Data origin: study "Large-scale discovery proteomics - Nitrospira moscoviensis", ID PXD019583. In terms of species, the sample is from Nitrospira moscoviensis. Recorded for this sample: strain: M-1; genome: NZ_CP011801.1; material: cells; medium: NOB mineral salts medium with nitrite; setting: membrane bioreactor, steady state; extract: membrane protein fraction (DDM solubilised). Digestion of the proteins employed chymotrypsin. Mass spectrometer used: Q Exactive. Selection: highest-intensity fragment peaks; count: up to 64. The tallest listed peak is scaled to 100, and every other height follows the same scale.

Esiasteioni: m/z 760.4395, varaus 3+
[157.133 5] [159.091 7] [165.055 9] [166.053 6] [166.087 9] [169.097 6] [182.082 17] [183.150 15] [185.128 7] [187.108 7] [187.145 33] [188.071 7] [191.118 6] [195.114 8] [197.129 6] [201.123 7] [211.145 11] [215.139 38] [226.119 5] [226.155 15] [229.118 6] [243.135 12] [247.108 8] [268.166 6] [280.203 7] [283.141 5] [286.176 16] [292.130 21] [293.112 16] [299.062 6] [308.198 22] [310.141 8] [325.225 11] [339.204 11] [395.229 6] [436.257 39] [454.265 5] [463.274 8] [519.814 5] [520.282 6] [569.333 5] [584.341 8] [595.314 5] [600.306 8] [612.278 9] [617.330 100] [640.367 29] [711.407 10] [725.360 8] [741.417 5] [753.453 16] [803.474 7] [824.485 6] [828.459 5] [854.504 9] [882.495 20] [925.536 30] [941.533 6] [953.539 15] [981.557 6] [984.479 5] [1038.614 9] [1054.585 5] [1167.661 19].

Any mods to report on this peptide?
No, none to report.

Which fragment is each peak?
[(157.133, "int LA-CO"), (169.097, "int AP"), (182.082, "y1"), (183.150, "int PL-CO"), (185.128, "int LA"), (187.108, "int VS"), (187.145, "a2"), (195.114, "int PP"), (197.129, "b2-H2O"), (201.123, "int EV-CO"), (211.145, "int PL"), (215.139, "b2"), (226.155, "int PK"), (229.118, "int EV"), (243.135, "int EL"), (268.166, "b3-H2O"), (286.176, "b3"), (292.130, "y2-H2O"), (293.112, "y2-NH3"), (308.198, "int PLP"), (310.141, "y2"), (339.204, "int PLQ"), (395.229, "int SPLP"), (436.257, "int PPLQ"), (454.265, "b9-H2O²⁺"), (463.274, "b9²⁺"), (519.814, "b10²⁺"), (520.282, "y4"), (569.333, "int PKTEL"), (584.341, "b11²⁺"), (600.306, "y5-NH3"), (617.330, "y5"), (640.367, "int PKTELA"), (741.417, "b7"), (854.504, "b8"), (925.536, "b9"), (1038.614, "b10"), (1167.661, "b11")]

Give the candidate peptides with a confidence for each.
TLAPKTELAIEVVSPLPPLQY 99%